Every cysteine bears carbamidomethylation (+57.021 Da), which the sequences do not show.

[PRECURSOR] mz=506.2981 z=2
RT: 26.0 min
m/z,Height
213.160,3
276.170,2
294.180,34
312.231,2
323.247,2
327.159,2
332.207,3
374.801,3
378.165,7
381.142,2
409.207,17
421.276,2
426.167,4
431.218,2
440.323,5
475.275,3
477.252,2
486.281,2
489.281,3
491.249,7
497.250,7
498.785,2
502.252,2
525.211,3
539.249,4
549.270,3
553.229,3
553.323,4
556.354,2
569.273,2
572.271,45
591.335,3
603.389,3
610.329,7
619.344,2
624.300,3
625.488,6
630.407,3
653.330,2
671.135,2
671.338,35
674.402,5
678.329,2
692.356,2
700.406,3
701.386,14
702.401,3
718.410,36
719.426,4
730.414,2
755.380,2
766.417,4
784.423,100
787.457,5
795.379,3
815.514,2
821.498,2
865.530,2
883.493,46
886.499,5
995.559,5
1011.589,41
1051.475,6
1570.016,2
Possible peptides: {"KVIVYDFK": "high, 99%"}
Calculated monoisotopic mass: 1010.5801 Da
Precursor error: +1.6 ppm
Bonds covered: 6 of 7
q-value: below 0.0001
Observed mass: 1010.582 Da
Fragment matches: VI internal at 213.16; y_2-H2O at 276.17; y_2 at 294.18; b_3-H2O at 323.25; VYD internal at 378.17; y_3 at 409.21; YDF internal at 426.17; b_4 at 440.32; IVYD internal at 491.25; y_4 at 572.27; b_5 at 603.39; y_5-H2O at 653.33; y_5 at 671.34; b_6-H2O at 700.41; b_6-NH3 at 701.39; b_6 at 718.41; y_6-H2O at 766.42; y_6 at 784.42; y_7 at 883.49; precursor at 1011.59

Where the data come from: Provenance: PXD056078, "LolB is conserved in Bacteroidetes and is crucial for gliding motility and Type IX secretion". The sample was prepared from Flavobacterium johnsoniae. Cleaved with trypsin. Data acquired on timsTOF Pro.